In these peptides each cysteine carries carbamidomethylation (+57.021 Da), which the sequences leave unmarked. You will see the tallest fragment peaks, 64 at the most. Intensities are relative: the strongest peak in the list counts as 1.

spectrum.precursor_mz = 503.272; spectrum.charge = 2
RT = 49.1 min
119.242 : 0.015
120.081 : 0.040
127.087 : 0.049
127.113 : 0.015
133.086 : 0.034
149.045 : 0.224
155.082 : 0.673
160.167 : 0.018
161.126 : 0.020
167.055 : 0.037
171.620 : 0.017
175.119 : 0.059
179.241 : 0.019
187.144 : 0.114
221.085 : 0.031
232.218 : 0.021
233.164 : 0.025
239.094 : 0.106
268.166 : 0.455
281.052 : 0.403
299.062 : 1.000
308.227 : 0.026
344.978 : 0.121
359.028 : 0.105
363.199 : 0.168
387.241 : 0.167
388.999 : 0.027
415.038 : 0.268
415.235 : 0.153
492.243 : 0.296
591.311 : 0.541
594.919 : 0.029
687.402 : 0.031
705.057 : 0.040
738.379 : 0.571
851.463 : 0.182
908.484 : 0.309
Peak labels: 175.119 [y1 +R] | 363.199 [y3 +ST] | 492.243 [y4 +E] | 591.311 [y5 +V] | 738.379 [y6 +F] | 851.463 [y7 +L] | 908.484 [y8 +G] | 155.082 [b2 +PG] | 268.166 [b3 +L] | 415.235 [b4 +F] | 127.087 [a2] | 387.241 [a4] | 120.081 [Imm-F]
Possible peptides:
1. PGLFVESTR, 99%
PTMs: none; Chemical formula: C45H72N12O14; Protein match: Max-like protein X (MLX, Q9UH92); Taxon: Homo sapiens; Order not fixed by the main ion series: S7-T8

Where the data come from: The material is from Homo sapiens. Precursor fragmentation: HCD.